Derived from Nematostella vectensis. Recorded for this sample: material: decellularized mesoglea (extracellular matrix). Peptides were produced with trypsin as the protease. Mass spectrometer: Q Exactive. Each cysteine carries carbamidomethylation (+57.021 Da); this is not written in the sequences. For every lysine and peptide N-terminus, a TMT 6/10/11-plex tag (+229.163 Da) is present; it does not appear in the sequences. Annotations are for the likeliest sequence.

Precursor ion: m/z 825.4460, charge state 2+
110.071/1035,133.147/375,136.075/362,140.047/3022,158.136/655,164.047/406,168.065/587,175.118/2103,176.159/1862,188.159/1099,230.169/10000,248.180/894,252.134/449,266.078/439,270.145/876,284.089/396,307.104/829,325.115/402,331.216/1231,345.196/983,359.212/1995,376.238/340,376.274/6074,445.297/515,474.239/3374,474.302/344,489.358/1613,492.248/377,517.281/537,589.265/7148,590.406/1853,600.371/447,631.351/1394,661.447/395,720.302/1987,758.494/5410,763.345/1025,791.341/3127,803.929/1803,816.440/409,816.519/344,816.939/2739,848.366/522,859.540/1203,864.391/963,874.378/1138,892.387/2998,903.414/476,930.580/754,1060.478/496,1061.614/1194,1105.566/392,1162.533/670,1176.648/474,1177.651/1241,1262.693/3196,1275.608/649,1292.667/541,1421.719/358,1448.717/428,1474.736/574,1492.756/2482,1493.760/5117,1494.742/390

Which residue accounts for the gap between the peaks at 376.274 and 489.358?
Subtraction gives 113.084, which matches the residue mass of leucine or isoleucine (L/I) (113.084).

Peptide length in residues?
The peptide is 11 residues long.

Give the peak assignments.
376.274 is y1, 489.358 is y2, 590.406 is y3, 661.447 is y4, 758.494 is y5, 859.540 is y6, 930.580 is y7, 1061.614 is y8, 1176.648 is y9, 359.212 is b1, 474.239 is b2, 589.265 is b3, 720.302 is b4, 791.341 is b5, 892.387 is b6, 1060.478 is b8, 874.378 is b6-H2O, 331.216 is a1, 763.345 is a5, 864.391 is a6, 816.440 is precursor-H2O++, 252.134 is ATP-H2O internal, 270.145 is ATP internal, 230.169 is cleaved tag

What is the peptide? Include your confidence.
EDDMATPATLK [near certain]

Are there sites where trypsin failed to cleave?
There are none.

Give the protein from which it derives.
MACPF domain-containing protein (NEMVEDRAFT_v1g196263, A7RF41), residues 1025 to 1035.

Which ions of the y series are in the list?
y1, y2, y3, y4, y5, y6, y7, y8 and y9.

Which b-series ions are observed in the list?
b1, b2, b3, b4, b5, b6 and b8.